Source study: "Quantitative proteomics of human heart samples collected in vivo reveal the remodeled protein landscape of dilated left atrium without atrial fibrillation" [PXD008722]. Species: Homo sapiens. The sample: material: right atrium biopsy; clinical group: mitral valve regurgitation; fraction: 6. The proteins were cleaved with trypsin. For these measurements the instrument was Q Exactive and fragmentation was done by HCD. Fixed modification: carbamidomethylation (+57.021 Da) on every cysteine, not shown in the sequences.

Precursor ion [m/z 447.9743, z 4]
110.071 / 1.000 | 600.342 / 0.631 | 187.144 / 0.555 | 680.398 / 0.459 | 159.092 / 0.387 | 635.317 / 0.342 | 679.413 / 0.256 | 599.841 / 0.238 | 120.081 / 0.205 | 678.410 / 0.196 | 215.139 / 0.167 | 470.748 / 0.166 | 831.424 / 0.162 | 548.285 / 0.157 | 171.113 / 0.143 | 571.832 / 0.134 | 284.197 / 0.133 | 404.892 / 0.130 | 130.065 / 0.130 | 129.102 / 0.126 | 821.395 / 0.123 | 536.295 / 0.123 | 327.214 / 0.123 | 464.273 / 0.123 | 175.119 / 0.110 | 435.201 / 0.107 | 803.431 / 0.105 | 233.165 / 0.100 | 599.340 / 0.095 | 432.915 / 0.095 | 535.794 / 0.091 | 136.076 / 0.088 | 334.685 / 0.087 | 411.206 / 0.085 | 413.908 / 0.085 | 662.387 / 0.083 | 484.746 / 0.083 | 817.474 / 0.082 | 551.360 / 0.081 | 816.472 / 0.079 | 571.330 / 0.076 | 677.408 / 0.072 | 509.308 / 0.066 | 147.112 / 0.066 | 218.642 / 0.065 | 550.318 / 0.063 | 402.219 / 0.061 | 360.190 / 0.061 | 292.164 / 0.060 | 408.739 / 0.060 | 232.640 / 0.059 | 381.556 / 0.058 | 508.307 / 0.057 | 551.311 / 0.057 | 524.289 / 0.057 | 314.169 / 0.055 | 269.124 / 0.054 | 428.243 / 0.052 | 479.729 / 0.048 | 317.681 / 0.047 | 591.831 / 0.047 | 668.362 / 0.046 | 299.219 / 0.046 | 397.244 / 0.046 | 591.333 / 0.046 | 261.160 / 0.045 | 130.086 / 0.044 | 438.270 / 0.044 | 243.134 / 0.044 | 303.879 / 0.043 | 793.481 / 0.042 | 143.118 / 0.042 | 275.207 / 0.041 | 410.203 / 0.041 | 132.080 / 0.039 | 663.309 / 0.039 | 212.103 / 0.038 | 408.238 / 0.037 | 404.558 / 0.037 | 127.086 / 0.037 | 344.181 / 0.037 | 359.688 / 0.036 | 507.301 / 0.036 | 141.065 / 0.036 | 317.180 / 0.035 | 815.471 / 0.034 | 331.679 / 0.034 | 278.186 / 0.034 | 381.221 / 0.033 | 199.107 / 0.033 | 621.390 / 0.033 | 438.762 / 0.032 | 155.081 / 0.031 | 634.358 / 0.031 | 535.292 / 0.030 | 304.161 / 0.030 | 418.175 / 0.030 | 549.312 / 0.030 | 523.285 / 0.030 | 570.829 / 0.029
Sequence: RVAHFGYHWSLMER (prob. 99%)
Mods: none; Chemical formula: C82H117N25O19S; Precursor error: +0.1 ppm; Bond coverage: 10 of 13; Protein match: NADH dehydrogenase [ubiquinone] 1 alpha subcomplex subunit 1 (NDUFA1, O15239); Location: 37-50; Organism: Homo sapiens; Precursor neutral mass: 1787.868 Da
What each peak is: y1 +R (175.119); y2 +E (304.161); y3 +M (435.201); y4 +L (548.285); y5 +S (635.317); y6 +W (821.395); y6++ (411.206); y7++ +H (479.729); y10++ +FGY (663.309); b3 +RVA (327.214); b4 +H (464.273); b4++ (232.640); b6 +FG (668.362); b6++ (334.685); b7 +Y (831.424); b8++ +H (484.746); y3-NH3 (418.175); b2-NH3++ (120.081); a3 (299.219); a7 (803.431); immonium H (110.071); immonium Y (136.076); immonium W (159.092)